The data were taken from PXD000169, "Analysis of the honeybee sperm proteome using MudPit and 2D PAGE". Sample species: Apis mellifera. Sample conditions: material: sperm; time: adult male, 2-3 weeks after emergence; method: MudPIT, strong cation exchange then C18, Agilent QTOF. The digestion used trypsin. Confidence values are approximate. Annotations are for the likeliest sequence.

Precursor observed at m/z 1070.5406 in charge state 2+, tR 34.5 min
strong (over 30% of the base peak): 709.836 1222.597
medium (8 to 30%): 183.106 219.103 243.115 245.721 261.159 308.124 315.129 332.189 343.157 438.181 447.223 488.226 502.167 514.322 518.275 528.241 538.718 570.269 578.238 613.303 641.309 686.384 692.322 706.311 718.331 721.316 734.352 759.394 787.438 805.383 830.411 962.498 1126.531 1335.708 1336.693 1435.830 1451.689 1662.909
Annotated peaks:
1222.597	y10
1335.708	y11 +L
219.103	b2 +AF
332.189	b3 +I
578.238	b5 +MD
706.311	b6 +Q
805.383	b7 +V
830.411	y14-H2O++
1126.531	b10-NH3
343.157	internal-DQV
718.331	internal-PQYLSE
1336.693	y11 isotope
Top candidate: AFIMDQVLPQYLSEWATK
How sure: low, 60%
Precursor neutral mass: 2139.067 Da